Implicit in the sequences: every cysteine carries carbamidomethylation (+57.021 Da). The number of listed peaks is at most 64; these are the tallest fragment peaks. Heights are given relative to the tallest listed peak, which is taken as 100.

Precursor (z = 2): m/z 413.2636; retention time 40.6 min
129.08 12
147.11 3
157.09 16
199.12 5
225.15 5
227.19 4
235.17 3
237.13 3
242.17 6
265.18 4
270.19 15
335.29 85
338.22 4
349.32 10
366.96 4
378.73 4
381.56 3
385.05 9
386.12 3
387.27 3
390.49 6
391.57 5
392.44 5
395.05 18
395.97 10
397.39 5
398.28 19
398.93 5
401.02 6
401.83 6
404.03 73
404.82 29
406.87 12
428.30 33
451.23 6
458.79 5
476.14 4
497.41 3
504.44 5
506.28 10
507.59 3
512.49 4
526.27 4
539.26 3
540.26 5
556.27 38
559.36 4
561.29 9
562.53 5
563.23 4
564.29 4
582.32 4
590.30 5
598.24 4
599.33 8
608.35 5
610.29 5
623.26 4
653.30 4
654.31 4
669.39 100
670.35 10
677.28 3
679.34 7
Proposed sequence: GVLQPIAK
Match confidence: 99%
Other contenders: -
Mods: none; Monoisotopic mass: 824.5120 Da; Explained intensity: 61%; From protein: Mitochondria-eating protein C-terminal domain-containing protein (CGI_10004223, K1Q8X7); Location: 55-62; Organism: Magallana gigas; Order not shown by the fragments: P5-I6
Fragment annotation:
129.08 12 a_2+ or y_1-H2O+
147.11 3 y_1+
157.09 16 b_2+
199.12 5 none
225.15 5 none
227.19 4 none
235.17 3 none
237.13 3 none
242.17 6 a_3+
265.18 4 none
270.19 15 b_3+
335.29 85 y_6++
338.22 4 none
349.32 10 none
366.96 4 none
378.73 4 none
381.56 3 none
385.05 9 y_7++
386.12 3 none
387.27 3 none
390.49 6 none
391.57 5 none
392.44 5 none
395.05 18 none
395.97 10 none
397.39 5 none
398.28 19 b_4+
398.93 5 none
401.02 6 none
401.83 6 none
404.03 73 precursor-H2O++
404.82 29 none
406.87 12 none
428.30 33 y_4+
451.23 6 none
458.79 5 none
476.14 4 none
497.41 3 none
504.44 5 none
506.28 10 none
507.59 3 none
512.49 4 none
526.27 4 none
539.26 3 none
540.26 5 none
556.27 38 y_5+
559.36 4 none
561.29 9 none
562.53 5 none
563.23 4 none
564.29 4 none
582.32 4 none
590.30 5 b_6-H2O+
598.24 4 none
599.33 8 none
608.35 5 b_6+
610.29 5 none
623.26 4 none
653.30 4 none
654.31 4 none
669.39 100 y_6+
670.35 10 y_6+ 13C
677.28 3 none
679.34 7 b_7+

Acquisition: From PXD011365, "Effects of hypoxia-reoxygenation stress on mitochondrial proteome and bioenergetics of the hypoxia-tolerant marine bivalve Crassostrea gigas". Sample from Magallana gigas. Recorded for this sample: material: gill mitochondria; extract: phosphoprotein-enriched mitochondrial proteins. Cleavage enzyme: trypsin. Fragmentation by CID. Expect fragment mass errors of up to 0.5 m/z.